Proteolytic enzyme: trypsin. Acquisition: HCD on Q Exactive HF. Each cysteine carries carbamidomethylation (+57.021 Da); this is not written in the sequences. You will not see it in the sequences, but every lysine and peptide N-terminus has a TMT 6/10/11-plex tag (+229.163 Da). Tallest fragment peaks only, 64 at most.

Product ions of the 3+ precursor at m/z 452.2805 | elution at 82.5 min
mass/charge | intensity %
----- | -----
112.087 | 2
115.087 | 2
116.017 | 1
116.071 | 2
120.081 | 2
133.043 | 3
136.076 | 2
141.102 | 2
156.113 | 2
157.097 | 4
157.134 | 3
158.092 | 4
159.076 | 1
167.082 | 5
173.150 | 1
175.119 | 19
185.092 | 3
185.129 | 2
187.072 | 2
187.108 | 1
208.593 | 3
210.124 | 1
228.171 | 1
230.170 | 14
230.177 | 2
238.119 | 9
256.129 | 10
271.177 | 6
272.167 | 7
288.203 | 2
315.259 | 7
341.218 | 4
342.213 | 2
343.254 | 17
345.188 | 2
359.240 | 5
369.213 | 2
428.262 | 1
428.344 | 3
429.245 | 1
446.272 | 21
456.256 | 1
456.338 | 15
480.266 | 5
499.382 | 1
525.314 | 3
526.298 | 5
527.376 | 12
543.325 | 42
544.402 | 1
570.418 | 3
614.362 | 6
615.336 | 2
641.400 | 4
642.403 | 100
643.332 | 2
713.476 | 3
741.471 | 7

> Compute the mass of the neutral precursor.
1353.820 Da, from (m/z − 1.00728) × 3.

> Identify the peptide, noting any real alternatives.
LIADVAPSAIR (99%)

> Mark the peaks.
m/z 112.087: R-NH3 immonium
m/z 157.097: PS-CO internal
m/z 157.134: IA-CO internal
m/z 158.092: y1-NH3
m/z 159.076: SA internal
m/z 167.082: PS-H2O internal
m/z 175.119: y1
m/z 185.092: PS internal
m/z 185.129: IA internal
m/z 187.072: AD internal
m/z 230.170: intact tag
m/z 238.119: APS-H2O internal
m/z 256.129: APS internal
m/z 271.177: y2-NH3
m/z 272.167: y5++
m/z 288.203: y2
m/z 315.259: a1
m/z 342.213: y3-NH3
m/z 343.254: b1
m/z 359.240: y3
m/z 369.213: PSAI internal
m/z 428.262: y4-H2O
m/z 428.344: a2
m/z 429.245: y4-NH3
m/z 446.272: y4
m/z 456.338: b2
m/z 499.382: a3
m/z 525.314: y5-H2O
m/z 526.298: y5-NH3
m/z 527.376: b3
m/z 543.325: y5
m/z 614.362: y6
m/z 642.403: b4
m/z 713.476: a5
m/z 741.471: b5

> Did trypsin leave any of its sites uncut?
Zero.

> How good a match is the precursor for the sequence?
We calculate m/z 452.2800, so the error is +1.0 ppm.

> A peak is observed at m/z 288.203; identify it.
m/z 288.203 is due to y2, that is, the last 2 residues (IR), charge 1+.

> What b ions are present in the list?
b1, b2, b3, b4 and b5.